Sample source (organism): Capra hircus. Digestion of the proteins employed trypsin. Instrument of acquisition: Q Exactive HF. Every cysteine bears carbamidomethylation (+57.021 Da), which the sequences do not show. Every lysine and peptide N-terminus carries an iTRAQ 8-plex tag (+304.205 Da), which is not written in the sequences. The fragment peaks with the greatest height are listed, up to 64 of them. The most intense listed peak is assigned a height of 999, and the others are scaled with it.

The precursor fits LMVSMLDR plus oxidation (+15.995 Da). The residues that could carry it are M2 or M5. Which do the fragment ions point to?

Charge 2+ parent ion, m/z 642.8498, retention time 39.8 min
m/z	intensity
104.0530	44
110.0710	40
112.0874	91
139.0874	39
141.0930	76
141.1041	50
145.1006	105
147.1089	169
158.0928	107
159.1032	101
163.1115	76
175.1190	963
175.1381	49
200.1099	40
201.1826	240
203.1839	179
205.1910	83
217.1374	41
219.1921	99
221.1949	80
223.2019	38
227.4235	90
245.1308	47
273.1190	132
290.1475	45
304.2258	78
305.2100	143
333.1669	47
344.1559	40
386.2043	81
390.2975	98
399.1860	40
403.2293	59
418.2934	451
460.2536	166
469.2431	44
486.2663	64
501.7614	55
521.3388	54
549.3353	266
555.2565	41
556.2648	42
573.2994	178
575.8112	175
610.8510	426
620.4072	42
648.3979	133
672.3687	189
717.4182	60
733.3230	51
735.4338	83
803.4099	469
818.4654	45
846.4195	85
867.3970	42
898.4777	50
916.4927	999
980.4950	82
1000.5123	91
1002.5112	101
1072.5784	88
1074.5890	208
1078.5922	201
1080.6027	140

With the modification on M5 there is a fit to b2 at 549.3353, b3 at 648.3979 and b4 at 735.4338; with it on M2 there is not. Site = M5; peptide = LMVSM(ox)LDR.

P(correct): 0.99
Ion assignments: imm. M (104.0530); imm. R-NH3 (112.0874); y1-NH3 (158.0928); y1 (175.1190); y2-NH3 (273.1190); y2 (290.1475); tag ion (305.2100); y3-NH3 (386.2043); a1 (390.2975); y3 (403.2293); b1 (418.2934); y4-CH4SO (486.2663); a2 (521.3388); b2 (549.3353); y5-CH4SO (573.2994); parent-CH4SO++ (610.8510); a3 (620.4072); b3 (648.3979); y6-CH4SO (672.3687); b4-H2O (717.4182); b4 (735.4338); y7-CH4SO (803.4099); b5-CH4SO (818.4654); y7 (867.3970)